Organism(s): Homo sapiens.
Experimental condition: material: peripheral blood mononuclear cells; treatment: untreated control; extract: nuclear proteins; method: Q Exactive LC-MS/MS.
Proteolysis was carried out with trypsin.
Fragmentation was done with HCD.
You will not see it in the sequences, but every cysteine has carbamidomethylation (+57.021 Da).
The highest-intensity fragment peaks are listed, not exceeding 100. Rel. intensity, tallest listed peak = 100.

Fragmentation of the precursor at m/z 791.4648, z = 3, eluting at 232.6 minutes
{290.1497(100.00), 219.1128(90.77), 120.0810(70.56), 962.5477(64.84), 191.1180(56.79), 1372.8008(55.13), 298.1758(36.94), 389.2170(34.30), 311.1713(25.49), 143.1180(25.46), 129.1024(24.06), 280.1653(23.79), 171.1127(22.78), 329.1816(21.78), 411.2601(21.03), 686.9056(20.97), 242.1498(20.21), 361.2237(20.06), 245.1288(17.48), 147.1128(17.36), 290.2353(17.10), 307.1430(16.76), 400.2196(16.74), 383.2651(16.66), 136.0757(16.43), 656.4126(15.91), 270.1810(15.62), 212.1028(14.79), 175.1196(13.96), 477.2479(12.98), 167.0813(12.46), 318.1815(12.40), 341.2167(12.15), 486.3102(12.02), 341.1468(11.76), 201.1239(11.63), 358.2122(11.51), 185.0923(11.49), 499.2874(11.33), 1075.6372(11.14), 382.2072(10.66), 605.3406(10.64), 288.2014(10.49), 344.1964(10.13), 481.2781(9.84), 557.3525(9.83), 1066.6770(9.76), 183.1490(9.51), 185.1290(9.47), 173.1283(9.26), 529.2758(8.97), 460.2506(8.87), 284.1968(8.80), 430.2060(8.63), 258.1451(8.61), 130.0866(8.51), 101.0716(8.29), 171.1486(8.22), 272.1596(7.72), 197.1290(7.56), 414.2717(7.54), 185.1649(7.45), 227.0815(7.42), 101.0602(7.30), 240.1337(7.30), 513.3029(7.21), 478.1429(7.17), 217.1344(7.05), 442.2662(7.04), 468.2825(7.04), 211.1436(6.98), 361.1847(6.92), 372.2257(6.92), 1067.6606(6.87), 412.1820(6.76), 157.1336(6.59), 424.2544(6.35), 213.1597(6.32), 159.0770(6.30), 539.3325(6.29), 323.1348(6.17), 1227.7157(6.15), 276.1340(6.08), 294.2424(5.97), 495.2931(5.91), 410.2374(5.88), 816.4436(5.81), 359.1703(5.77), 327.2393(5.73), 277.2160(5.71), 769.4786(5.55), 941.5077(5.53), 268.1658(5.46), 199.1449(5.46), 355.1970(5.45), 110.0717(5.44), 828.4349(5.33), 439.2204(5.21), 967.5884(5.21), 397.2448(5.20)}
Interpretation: AFAVVASALGIPSLLPFLKAVCK 90%
Modified residues: only the fixed ones | Elemental formula: C113H186N26O27S | Calculated mass: 2371.3701 Da | Precursor error: +1.0 ppm | Matched intensity: 58% | Cleavages seen: 10 of 22 | Neutral mass: 2371.373 Da
Ions assigned:
| m/z | ion |
|---|---|
| 120.0810 | F immonium |
| 129.1024 | y1-H2O |
| 130.0866 | y1-NH3 |
| 147.1128 | y1 |
| 191.1180 | a2 |
| 219.1128 | b2 |
| 240.1337 | int VAS-H2O |
| 242.1498 | int ALG |
| 258.1451 | int VAS |
| 268.1658 | int GIP |
| 270.1810 | int AVV |
| 272.1596 | int SAL |
| 280.1653 | int IPS-H2O |
| 284.1968 | int LGI |
| 290.1497 | b3 |
| 298.1758 | int IPS |
| 307.1430 | y2 |
| 318.1815 | int FAV |
| 329.1816 | int VASA |
| 341.2167 | int AVVA |
| 355.1970 | int GIPS |
| 358.2122 | int LPF |
| 361.2237 | a4 |
| 389.2170 | b4 |
| 411.2601 | int IPSL |
| 477.2479 | y4 |
| 486.3102 | int PFLK |
| 605.3406 | y5 |
| 656.4126 | int PFLKAV |
| 686.9056 | y12 2+ |
| 962.5477 | y8 |
| 1075.6372 | y9 |
| 1372.8008 | y12 |